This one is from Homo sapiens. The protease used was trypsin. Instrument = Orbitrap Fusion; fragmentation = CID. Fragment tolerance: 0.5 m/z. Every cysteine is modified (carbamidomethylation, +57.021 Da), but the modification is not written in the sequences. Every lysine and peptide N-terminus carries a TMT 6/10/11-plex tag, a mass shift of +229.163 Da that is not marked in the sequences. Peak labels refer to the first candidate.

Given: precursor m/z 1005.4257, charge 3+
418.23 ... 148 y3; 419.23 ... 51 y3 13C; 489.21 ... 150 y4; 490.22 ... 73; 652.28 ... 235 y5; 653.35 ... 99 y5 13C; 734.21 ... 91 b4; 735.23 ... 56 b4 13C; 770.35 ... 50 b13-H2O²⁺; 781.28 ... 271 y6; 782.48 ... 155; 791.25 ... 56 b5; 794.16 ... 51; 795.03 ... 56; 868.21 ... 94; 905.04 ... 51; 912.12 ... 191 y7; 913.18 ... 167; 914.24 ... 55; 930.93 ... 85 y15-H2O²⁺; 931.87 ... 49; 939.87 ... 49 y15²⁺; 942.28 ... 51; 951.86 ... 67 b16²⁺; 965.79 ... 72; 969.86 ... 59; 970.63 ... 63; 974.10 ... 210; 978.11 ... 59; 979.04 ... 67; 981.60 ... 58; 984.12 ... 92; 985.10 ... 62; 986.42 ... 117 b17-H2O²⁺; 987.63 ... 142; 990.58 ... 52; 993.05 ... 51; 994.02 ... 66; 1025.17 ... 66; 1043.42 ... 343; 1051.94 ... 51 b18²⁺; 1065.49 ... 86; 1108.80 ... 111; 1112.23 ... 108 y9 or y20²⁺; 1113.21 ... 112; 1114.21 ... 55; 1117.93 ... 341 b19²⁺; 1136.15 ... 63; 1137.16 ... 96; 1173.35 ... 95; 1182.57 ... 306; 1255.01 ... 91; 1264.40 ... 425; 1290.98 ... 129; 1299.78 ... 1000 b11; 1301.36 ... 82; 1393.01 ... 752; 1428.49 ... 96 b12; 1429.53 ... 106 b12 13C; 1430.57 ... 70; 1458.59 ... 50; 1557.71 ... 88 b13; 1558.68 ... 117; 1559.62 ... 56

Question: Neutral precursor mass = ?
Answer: The neutral mass is 3013.255 Da, from (m/z − 1.00728) × 3.

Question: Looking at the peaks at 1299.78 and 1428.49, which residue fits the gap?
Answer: With a residue mass of 129.04, glutamate (E) matches the gap of 128.71.

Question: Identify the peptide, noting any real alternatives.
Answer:
  CSQEGGGSGSYEEGCQSLMEYAWGR	0.99

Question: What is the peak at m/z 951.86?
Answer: Identity of m/z 951.86: b16²⁺ - the first 16 residues (CSQEGGGSGSYEEGCQ), charge 2+.

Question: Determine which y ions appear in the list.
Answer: y3, y4, y5, y6, y7 and y15.

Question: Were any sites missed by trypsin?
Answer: Zero missed sites.

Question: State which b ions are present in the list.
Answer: b4, b5, b11, b12, b13, b16, b18 and b19.